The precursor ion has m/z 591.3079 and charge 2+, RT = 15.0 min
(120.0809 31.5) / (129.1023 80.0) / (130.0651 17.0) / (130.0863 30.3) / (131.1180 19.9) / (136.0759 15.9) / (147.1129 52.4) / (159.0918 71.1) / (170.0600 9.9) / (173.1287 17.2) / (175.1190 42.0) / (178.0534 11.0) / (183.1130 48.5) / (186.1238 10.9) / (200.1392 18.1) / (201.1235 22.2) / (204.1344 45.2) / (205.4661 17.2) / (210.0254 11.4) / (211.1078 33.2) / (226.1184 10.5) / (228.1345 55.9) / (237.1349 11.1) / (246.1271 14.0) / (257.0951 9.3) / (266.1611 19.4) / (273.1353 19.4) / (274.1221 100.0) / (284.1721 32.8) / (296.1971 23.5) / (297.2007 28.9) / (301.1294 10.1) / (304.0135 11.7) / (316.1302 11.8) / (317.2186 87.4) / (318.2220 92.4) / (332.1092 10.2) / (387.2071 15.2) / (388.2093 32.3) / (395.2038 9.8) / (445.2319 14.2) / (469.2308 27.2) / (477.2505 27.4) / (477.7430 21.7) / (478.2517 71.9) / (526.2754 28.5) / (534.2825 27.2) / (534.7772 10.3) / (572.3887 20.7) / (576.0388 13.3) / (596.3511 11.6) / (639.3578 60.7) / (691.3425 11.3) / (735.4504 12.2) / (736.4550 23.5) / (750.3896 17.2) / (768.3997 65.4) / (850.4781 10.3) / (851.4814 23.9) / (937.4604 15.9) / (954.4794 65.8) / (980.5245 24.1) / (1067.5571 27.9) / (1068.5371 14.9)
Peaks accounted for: 129.1023 = y1-H2O; 159.0918 = imm(W); 954.4794 = y7; 768.3997 = y6; 639.3578 = y5; 228.1345 = b2; 147.1129 = y1; 211.1078 = b2-NH3; 284.1721 = y2; 130.0863 = y1-NH3; 526.2754 = y4; 469.2308 = y7-NH3++; 477.7430 = y7++; 266.1611 = y2-H2O; 200.1392 = a2; 750.3896 = y6-H2O; 937.4604 = y7-NH3; 395.2038 = y3-NH3
First choice: LNWELNQHK
P(correct): 99%
Runners-up: nothing close
Modified residues: none
Molecular formula: C53H80N16O15
Calculated monoisotopic mass: 1180.5989 Da
Bonds covered: 6 of 8
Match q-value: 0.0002
Protein match: Zinc finger protein 840 (ZNF840P, A6NDX5)
Position in protein: 456-464
Order taken from the database: L1-N2, N6-Q7

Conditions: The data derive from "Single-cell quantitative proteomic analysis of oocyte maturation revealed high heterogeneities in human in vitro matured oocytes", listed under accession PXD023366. The sample comes from Homo sapiens. Experimental condition: material: oocyte (single cell); time: germinal vesicle stage; treatment: none (immature). Digested with trypsin. Instrument: Q Exactive HF; fragmentation: HCD.